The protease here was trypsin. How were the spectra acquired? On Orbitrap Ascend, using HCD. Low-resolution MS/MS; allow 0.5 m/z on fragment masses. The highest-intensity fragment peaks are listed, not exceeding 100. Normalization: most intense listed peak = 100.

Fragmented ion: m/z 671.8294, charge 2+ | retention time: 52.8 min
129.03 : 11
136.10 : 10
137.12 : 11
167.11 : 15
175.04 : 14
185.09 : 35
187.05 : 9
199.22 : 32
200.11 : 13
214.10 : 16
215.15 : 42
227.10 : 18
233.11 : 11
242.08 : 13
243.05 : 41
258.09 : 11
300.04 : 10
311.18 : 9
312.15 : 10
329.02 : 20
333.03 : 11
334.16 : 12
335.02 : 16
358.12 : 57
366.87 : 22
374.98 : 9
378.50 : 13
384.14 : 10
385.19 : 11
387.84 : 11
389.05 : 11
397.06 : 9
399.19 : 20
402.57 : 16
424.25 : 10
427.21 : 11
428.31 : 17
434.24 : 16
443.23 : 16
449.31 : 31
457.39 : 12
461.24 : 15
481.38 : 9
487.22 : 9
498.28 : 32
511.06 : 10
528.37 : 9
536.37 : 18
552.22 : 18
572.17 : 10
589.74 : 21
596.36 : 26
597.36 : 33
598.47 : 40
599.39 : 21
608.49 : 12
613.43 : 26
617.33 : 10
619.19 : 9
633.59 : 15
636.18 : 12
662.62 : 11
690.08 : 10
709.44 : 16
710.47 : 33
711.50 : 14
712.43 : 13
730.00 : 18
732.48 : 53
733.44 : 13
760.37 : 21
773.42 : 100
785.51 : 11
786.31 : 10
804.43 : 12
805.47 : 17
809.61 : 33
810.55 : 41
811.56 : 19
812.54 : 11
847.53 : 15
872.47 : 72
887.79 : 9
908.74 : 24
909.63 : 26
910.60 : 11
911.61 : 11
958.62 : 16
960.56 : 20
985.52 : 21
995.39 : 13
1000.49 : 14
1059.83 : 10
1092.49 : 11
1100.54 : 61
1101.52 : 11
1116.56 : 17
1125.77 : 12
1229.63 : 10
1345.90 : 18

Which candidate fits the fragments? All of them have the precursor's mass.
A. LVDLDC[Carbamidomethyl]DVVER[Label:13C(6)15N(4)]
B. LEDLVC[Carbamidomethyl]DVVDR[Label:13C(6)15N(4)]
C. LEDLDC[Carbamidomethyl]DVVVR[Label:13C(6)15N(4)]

Chosen: B (LEDLVC[Carbamidomethyl]DVVDR[Label:13C(6)15N(4)]).

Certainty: 0.99
Fragment assignments:
- 185.09: y1
- 300.04: y2
- 399.19: y3
- 498.28: y4
- 613.43: y5
- 773.42: y6
- 872.47: y7
- 985.52: y8
- 1100.54: y9
- 1229.63: y10
- 243.05: b2
- 358.12: b3
- 167.11: y1-H2O
- 552.22: b5-H2O
- 215.15: a2
- 443.23: a4
- 1101.52: y9 iso1